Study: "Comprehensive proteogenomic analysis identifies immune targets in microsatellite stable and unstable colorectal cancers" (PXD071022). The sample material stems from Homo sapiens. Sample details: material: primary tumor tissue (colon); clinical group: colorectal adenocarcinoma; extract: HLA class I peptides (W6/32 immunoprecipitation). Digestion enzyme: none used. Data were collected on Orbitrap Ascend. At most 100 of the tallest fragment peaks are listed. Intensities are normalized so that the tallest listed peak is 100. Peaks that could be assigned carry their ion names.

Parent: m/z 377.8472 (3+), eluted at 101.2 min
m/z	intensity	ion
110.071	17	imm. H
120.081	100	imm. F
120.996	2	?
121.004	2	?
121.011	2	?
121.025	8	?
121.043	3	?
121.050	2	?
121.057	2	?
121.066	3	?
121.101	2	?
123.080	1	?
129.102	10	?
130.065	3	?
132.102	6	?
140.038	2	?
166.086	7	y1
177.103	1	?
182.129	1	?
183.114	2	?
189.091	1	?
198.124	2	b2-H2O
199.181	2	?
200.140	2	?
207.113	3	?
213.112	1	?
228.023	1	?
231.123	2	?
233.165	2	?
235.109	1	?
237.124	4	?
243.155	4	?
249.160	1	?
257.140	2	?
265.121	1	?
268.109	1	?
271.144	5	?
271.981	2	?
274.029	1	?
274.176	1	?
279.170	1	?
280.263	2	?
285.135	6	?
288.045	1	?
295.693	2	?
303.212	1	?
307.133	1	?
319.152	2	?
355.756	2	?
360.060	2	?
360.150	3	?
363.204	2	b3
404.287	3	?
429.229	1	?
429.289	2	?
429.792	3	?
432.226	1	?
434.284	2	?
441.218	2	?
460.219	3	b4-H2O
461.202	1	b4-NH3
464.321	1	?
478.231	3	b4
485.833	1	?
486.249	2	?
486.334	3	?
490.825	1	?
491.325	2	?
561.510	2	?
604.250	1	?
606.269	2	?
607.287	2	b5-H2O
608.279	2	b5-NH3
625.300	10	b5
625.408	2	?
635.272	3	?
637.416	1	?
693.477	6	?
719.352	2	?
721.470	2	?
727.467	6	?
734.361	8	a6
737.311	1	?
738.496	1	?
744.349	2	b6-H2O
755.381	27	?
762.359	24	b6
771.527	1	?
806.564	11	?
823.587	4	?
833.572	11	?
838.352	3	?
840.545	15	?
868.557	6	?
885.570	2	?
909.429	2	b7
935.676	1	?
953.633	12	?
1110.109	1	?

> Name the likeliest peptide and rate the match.
KSFDFHFGF, confident

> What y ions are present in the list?
y1.

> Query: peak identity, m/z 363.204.
The m/z 363.204 peak is b3, meaning the first 3 residues (KSF), charge 1+.

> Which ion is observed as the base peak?
You are looking at imm. F at m/z 120.081, which corresponds to the immonium ion of phenylalanine.